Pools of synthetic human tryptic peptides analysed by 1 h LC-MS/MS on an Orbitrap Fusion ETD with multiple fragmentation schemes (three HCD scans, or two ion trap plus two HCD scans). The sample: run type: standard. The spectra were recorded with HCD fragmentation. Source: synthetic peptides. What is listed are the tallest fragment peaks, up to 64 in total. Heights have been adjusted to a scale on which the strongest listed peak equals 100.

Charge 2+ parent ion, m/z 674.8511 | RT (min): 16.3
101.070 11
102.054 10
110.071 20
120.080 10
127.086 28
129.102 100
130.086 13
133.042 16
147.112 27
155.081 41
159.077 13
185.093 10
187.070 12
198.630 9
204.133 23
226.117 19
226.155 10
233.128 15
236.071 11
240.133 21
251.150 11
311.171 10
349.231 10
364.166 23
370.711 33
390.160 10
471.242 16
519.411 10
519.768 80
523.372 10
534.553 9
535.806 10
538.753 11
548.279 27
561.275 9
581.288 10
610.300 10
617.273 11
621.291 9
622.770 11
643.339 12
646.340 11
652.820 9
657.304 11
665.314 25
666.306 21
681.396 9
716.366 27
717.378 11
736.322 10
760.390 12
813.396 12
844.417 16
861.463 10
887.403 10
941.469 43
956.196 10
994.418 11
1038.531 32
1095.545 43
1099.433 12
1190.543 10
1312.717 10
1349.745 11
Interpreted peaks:
127.086  a2+
129.102  y1-H2O+
130.086  y1-NH3+
147.112  y1+
155.081  b2+
226.117  internal PGA
226.155  a3+
311.171  b4+
471.242  y10++
519.768  y11++
548.279  y12++
646.340  y14++
716.366  y7+
844.417  y9+
941.469  y10+
1038.531  y11+
1095.545  y12+
Interpretation: GPVGPPGAPGRDGSK (firm)
Elemental formula: C57H93N19O19 | Explained intensity: 48% | Measured neutral mass: 1347.688 Da | Residues whose order the peaks leave open: G7-A8, P9-S14